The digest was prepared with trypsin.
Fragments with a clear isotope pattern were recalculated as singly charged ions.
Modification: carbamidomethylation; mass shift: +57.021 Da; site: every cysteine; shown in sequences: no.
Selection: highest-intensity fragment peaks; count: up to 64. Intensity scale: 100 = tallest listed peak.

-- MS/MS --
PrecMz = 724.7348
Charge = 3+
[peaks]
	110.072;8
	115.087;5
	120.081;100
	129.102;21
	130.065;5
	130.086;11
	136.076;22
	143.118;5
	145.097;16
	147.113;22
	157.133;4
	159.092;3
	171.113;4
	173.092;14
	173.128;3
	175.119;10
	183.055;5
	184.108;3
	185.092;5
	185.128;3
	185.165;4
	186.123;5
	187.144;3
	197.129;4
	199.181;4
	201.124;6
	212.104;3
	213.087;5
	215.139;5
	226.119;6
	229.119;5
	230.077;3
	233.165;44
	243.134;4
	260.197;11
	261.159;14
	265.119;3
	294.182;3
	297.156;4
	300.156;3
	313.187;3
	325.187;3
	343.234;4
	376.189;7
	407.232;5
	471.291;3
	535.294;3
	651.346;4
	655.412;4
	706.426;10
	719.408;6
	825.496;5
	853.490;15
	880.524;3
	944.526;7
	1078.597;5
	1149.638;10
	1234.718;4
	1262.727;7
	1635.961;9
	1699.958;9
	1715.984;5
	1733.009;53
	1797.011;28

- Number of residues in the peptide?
  It contains 18 residues.

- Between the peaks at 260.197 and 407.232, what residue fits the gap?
  The distance between the peaks is 147.035, which fits the residue mass of methionine (M) with oxidation, 147.035.

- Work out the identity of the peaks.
  y1: 147.113
y2: 260.197
y3: 407.232
y4: 535.294
y6: 719.408
y8: 944.526
y14: 1699.958
y15: 1797.011
b2: 261.159
b3: 376.189
y1-H2O: 129.102
y1-NH3: 130.086
y3-CH4SO: 343.234
y4-CH4SO: 471.291
y6-CH4SO: 655.412
y8-CH4SO: 880.524
y14-CH4SO: 1635.961
y15-CH4SO: 1733.009
a2: 233.165
internal AI-CO: 157.133
internal DP-CO: 185.092
internal AI: 185.128
internal LD-CO: 201.124
internal DP: 213.087
internal LE-CO: 215.139
internal PQ: 226.119
internal LD: 229.119
internal LE: 243.134
internal PQA: 297.156
internal QAI: 313.187
internal PPLRLE: 706.426
imm F: 120.081

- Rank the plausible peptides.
  FLDPPLRLEFPQAIQM(ox)LK
Chance of being right: 99%
Competing matches: none

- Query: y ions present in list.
  y1, y2, y3, y4, y6, y8, y14 and y15.

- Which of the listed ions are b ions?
  b2 and b3.

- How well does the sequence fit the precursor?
  m/z calculated: 724.7344. Resulting error: +0.6 ppm.

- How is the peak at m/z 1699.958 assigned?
  The peak at m/z 1699.958 comes from y14, that is, the last 14 residues (PLRLEFPQAIQMLK), charge 1+.